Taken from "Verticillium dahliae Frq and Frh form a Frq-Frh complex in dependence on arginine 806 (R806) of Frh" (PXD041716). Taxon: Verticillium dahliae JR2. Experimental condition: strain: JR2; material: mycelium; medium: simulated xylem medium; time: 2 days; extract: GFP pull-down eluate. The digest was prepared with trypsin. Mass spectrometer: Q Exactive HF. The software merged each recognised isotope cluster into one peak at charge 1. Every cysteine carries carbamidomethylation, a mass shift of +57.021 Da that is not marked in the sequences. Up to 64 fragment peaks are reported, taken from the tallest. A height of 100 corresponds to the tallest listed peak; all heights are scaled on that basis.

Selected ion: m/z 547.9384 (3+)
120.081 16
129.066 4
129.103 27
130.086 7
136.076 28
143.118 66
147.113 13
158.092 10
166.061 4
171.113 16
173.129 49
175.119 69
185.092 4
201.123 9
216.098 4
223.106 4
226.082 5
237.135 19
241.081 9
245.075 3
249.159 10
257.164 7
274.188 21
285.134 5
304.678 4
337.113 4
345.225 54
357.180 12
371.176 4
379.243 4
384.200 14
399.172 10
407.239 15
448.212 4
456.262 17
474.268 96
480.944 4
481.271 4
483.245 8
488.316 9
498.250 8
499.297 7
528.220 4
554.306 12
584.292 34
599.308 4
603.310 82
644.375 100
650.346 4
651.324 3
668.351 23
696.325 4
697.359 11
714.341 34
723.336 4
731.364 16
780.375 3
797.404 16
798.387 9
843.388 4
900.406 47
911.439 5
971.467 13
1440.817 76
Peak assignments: {"y(1) +R": 175.119, "y(2) +V": 274.188, "y(3) +A": 345.225, "y(4) +E": 474.268, "y(5) +E": 603.310, "y(6) +Q": 731.364, "b(2) +GI": 171.113, "b(4) +VH": 407.239, "b(5) +F": 554.306, "b(6) +N": 668.351, "b(7) +E": 797.404, "b(8) +N": 911.439, "y(1)-NH3": 158.092, "y(2)-NH3": 257.164, "y(4)-H2O": 456.262, "y(6)-NH3": 714.341, "y(6)-H2O²⁺": 357.180, "b(6)-H2O": 650.346, "b(6)-NH3": 651.324, "b(7)-NH3": 780.375, "a(2)": 143.118, "a(4)": 379.243, "int. VH": 237.135, "int. HF": 285.134, "int. VHF": 384.200, "int. VHFN": 498.250, "int. HFNE": 528.220, "imm F": 120.081}
Peptide: GIVHFNENQEEAVR
Estimated probability: 99%
PTMs: none
Molecular formula: C70H108N22O24
Error: +1.6 ppm
Bonds covered: 11 of 13
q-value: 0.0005
Residues whose order the peaks leave open: G1-I2, V3-H4